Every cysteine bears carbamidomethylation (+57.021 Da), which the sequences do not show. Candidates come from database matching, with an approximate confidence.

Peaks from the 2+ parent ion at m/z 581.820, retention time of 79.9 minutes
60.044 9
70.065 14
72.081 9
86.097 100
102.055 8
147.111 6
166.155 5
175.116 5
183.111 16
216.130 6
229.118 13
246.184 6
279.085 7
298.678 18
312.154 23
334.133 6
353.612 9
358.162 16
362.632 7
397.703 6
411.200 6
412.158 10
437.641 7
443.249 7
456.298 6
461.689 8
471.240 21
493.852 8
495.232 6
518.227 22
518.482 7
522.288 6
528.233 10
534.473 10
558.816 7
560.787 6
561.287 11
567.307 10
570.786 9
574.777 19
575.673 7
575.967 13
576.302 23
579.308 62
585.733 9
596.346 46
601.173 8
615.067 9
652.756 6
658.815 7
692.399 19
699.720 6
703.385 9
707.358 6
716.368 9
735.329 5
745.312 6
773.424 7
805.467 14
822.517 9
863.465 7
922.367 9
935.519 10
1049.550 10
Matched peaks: y1 +K = 147.11 | y2 +V = 246.18 | y4 +FE = 522.29 | y5 +G = 579.31 | y6 +L = 692.40 | y7 +L = 805.47 | y9 +S(fo)E = 1049.55 | b2 +LS(fo) = 229.12 | b3 +E = 358.16 | b4 +L = 471.24 | a4 = 443.25 | immonium V = 72.08 | immonium L/I = 86.10 | immonium E = 102.06
Call: LS(fo)ELLGFEVK
ID confidence: moderate
Close rivals: (fo)-LSELLGFEVK [very weak]
Localization is not certain.

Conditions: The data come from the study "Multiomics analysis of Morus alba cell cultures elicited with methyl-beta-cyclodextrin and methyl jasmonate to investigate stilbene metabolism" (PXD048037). The biological source of the sample is Morus alba. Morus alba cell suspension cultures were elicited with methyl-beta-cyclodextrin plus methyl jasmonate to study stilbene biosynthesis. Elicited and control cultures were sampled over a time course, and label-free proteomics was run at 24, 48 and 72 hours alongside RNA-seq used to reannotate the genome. Sample details: material: suspension culture cells; extract: total protein, phenol extraction, tryptic digest. The digest was prepared with trypsin. Acquisition details: instrument 6550 iFunnel Q-TOF LC/MS, fragmentation CID.